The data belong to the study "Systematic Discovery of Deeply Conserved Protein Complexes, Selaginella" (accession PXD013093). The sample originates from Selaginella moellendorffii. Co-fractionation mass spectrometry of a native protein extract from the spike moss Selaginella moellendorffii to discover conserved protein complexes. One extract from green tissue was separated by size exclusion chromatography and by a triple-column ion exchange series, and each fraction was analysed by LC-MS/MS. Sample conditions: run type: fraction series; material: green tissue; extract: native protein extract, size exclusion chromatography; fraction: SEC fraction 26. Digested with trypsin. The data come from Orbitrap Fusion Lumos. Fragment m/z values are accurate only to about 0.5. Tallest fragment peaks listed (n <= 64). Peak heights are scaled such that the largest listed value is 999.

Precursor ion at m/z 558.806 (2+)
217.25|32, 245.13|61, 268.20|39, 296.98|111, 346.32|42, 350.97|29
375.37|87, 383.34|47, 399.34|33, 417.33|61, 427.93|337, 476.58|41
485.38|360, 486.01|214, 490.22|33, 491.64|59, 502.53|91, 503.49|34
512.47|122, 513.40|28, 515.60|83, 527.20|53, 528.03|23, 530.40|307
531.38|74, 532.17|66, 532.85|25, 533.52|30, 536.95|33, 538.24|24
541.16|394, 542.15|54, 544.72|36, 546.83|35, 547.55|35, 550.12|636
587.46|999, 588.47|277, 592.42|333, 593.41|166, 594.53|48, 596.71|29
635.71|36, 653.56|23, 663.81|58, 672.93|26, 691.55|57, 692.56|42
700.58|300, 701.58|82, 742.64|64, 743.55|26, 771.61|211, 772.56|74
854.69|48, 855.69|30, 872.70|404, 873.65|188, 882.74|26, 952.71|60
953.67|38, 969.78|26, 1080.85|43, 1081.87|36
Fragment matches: 375.37 y3 +SLR; 587.46 y5 +PD; 700.58 y6 +L; 350.97 y6++; 771.61 y7 +A; 872.70 y8 +T; 969.78 y9 +P; 485.38 y9++; 346.32 b3 +FPT; 417.33 b4 +A; 530.40 b5 +L; 742.64 b7 +PD; 854.69 y8-H2O; 427.93 y8-H2O++; 952.71 y9-NH3; 399.34 b4-H2O; 512.47 b5-H2O; 217.25 a2; 502.53 a5; 550.12 p-H2O++; 513.40 b5-H2O M+1; 531.38 b5 M+1; 588.47 y5 M+1; 701.58 y6 M+1; 743.55 b7 M+1; 772.56 y7 M+1; 873.65 y8 M+1; 953.67 y9-NH3 M+1
Interpretation: FPTALPDSLR (0.99)
Intensity explained: 67%; Order taken from the database: P6-D7, S8-R10